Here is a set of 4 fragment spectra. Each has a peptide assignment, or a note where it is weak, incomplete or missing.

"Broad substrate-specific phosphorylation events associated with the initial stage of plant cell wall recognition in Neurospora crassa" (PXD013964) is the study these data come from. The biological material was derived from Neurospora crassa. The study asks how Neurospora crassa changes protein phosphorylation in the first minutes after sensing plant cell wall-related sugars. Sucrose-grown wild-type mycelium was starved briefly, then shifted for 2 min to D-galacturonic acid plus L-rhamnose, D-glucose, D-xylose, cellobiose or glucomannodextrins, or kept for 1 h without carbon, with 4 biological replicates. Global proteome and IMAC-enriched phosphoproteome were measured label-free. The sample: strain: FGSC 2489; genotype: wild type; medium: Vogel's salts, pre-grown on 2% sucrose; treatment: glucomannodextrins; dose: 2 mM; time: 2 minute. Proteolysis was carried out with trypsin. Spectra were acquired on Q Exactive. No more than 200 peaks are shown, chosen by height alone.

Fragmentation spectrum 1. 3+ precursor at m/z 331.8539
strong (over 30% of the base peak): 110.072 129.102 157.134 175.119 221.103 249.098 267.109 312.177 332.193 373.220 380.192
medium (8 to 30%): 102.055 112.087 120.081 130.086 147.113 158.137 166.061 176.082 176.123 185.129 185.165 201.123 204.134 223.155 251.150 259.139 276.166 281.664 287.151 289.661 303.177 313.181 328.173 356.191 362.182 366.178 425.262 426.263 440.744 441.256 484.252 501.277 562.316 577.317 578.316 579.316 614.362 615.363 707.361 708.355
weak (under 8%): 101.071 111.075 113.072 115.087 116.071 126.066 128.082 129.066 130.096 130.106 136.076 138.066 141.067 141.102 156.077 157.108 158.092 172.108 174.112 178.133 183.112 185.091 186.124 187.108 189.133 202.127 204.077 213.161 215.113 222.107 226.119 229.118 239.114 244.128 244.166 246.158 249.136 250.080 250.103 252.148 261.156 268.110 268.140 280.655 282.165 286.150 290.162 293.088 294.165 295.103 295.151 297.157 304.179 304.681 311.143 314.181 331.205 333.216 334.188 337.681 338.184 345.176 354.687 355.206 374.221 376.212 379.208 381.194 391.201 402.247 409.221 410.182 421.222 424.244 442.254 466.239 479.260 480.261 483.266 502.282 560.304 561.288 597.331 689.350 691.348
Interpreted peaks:
189.133	y1 +R[Methyl]
276.166	y2 +S
373.220	y3 +P
501.277	y4 +Q
614.362	y5 +I
376.212	y6^2 +H
380.192	b3 +IEH
172.108	y1-17
259.139	y2-17
355.206	y3-18
356.191	y3-17
483.266	y4-18
484.252	y4-17
597.331	y5-17
362.182	b3-18
379.208	internal-HIQ
101.071	immonium Q
102.055	immonium E
110.072	immonium H
111.075	immonium H M+1
374.221	y3 M+1
381.194	b3 M+1
502.282	y4 M+1
615.363	y5 M+1
Best hit: IEHIQPSR[Methyl] [30%]; alternatively none of these [70%]

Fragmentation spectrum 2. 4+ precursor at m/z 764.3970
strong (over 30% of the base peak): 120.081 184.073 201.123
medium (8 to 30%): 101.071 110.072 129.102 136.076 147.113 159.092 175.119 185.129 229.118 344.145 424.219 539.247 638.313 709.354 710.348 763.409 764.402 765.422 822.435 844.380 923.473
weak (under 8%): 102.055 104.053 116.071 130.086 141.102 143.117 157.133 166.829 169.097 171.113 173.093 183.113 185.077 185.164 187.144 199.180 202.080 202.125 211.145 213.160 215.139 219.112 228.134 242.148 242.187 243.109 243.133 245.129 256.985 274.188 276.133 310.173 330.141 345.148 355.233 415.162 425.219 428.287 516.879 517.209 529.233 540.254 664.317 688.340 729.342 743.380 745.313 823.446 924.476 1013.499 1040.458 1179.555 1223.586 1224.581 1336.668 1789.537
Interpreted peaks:
147.113	y1 +K
310.173	y2 +Y
424.219	y4 +GG
539.247	y5 +D
638.313	y6 +V
709.354	y7 +A
822.435	y8 +L
923.473	y9 +T
1223.586	y12 +NGE
1336.668	y13 +I
229.118	b2 +DI
344.145	b3 +D
745.313	b7
844.380	b8 +V
129.102	y1-18
130.086	y1-17
201.123	a2
143.117	internal-AV-28
157.133	internal-LA-28
171.113	internal-AV
184.073	internal-SN-18
185.129	internal-LA
185.164	internal-VL-28
187.144	internal-TL-28
202.080	internal-SN
213.160	internal-VL
215.139	internal-TL
228.134	internal-IN
243.109	internal-NQ
276.133	internal-QF
330.141	internal-SNQ
355.233	internal-AVLA
101.071	immonium Q
102.055	immonium E
104.053	immonium M
120.081	immonium F
136.076	immonium Y
185.077	internal-SN-18 M+1
202.125	a2 M+1
345.148	b3 M+1
425.219	y4 M+1
540.254	y5 M+1
924.476	y9 M+1
1224.581	y12 M+1
Best hit: DIDMAQAVLALVSNQFINGETLAVDGGYK selected as M+2 [65%]; alternatively DIDMAQAVLALVSN[Deamidated]QFINGETLAVDGGYK selected as M+1 [10%]; alternatively DIDMAQAVLALVSNQFIN[Deamidated]GETLAVDGGYK selected as M+1 [10%]; alternatively none of these [15%]
The extra dalton could be deamidation or an isotope peak.
Protein's organism: Neurospora crassa

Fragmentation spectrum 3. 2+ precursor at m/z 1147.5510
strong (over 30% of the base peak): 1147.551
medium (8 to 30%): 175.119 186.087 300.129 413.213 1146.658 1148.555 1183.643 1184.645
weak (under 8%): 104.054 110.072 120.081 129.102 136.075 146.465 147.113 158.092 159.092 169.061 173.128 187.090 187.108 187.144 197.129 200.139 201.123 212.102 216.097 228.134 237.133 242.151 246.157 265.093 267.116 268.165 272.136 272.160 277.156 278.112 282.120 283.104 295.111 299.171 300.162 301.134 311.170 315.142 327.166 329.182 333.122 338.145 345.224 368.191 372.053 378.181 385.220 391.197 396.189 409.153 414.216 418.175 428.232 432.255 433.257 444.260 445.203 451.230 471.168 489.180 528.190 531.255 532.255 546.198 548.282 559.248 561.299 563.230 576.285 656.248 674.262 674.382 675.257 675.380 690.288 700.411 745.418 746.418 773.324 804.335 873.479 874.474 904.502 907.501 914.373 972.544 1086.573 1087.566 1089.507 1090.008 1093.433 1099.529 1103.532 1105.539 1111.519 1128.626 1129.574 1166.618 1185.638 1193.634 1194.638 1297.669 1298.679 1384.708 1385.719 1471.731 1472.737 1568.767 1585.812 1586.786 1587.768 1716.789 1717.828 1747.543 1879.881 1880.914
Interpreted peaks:
175.119	y1 +R
246.157	y2 +A
345.224	y3 +V
432.255	y4 +S
561.299	y5 +E
674.382	y6 +L
745.418	y7 +A
873.479	y8 +Q
972.544	y9 +V
1183.643	y11 +PN
1297.669	y12 +N
1384.708	y13 +S
1471.731	y14 +S
1586.786	y15 +N[Deamidated]
1717.828	y16 +M
186.087	b2 +NA
300.129	b3 +N
413.213	b4 +I
576.285	b5 +Y
1166.618	y11-17
1568.767	y15-18
169.061	b2-17
282.120	b3-18
283.104	b3-17
396.189	b4-17
559.248	b5-17
690.288	b6-17
804.335	b7-18
1093.433	b10-17
158.092	a2
272.136	a3
385.220	a4
548.282	a5
187.108	internal-SV
200.139	internal-NI-28
212.102	internal-NP
228.134	internal-NI
267.116	internal-YM-28
277.156	internal-IY
295.111	internal-YM
299.171	internal-ANI
311.170	internal-PNV
391.197	internal-NIY
104.054	immonium M
136.075	immonium Y
187.090	b2 M+1
301.134	b3 M+1
414.216	b4 M+1
433.257	y4 M+1
675.380	y6 M+1
746.418	y7 M+1
1184.645	y11 M+1
1185.638	y11 M+2
1298.679	y12 M+1
1385.719	y13 M+1
1472.737	y14 M+1
Best hit: NANIYMN[Deamidated]SSNPNVQALESVAR selected as M+1 [60%]; alternatively NANIYMNSSNPNVQALESVAR selected as M+2 [25%]
The extra dalton could be deamidation or an isotope peak.
Protein's organism: Neurospora crassa

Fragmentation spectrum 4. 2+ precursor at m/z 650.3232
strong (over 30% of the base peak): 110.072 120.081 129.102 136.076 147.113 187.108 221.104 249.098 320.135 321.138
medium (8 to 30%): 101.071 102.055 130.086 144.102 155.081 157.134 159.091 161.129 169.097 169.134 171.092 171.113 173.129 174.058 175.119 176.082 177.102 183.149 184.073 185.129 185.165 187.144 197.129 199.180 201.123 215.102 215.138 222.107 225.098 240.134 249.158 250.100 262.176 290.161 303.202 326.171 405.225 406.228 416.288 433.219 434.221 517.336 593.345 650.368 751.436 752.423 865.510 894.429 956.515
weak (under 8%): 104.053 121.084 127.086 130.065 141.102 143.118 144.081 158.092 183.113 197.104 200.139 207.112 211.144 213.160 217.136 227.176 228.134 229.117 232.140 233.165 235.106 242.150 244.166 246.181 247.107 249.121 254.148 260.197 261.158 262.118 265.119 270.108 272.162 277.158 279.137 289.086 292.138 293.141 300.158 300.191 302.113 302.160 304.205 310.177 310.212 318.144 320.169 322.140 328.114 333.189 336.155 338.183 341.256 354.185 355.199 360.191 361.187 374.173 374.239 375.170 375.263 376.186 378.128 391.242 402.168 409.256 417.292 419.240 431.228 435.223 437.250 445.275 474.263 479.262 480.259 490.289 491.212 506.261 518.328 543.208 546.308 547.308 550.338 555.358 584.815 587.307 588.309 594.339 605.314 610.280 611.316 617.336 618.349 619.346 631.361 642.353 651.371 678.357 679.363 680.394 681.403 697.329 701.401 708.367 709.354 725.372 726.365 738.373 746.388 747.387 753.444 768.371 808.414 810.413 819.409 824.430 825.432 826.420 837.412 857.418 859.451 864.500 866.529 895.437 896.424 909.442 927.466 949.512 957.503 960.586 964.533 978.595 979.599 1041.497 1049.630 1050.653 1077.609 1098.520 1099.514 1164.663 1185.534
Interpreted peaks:
175.119	y1 +R
333.189	y3 +SA
480.259	y4 +F
593.345	y5 +L
708.367	y6 +D
837.412	y7 +E
894.429	y8 +G
1041.497	y9 +F
1098.520	y10 +G
201.123	b2 +LS
158.092	y1-17
819.409	y7-18
183.113	b2-18
240.134	b3-18
173.129	a2
102.055	immonium E
120.081	immonium F
121.084	immonium F M+1
895.437	y8 M+1
1099.514	y10 M+1
Best hit: LSGFGEDLFSAR selected as M+1 [85%]; alternatively none of these [15%]
Mods: none; Intensity explained: 12%; Protein's organism: Neurospora crassa